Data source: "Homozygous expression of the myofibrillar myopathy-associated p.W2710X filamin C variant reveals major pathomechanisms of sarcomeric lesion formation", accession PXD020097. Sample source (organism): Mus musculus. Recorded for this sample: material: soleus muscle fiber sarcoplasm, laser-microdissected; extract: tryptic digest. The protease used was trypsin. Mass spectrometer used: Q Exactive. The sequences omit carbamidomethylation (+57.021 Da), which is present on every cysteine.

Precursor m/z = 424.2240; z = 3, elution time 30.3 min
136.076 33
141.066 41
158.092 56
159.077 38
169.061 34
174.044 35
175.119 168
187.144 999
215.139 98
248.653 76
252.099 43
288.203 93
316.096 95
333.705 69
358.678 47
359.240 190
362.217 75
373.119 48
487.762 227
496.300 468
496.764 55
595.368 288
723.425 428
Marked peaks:
175.119: y1 +R
288.203: y2 +L
359.240: y3 +A
496.300: y4 +H
248.653: y4++
595.368: y5 +V
333.705: y6++ +A
723.425: y7 +G
362.217: y7++
215.139: b2 +TL
158.092: y1-NH3
187.144: a2
Peptide candidates: {"TLEGM(+15.99)GAVHALR": "99%"}
Modified residues: oxidation on M5
Precursor mass error: +0.2 ppm
Matched intensity: 81%
Backbone bonds with an ion: 8 of 11
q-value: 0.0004
Order not shown by the fragments: T1-L2, E3-M5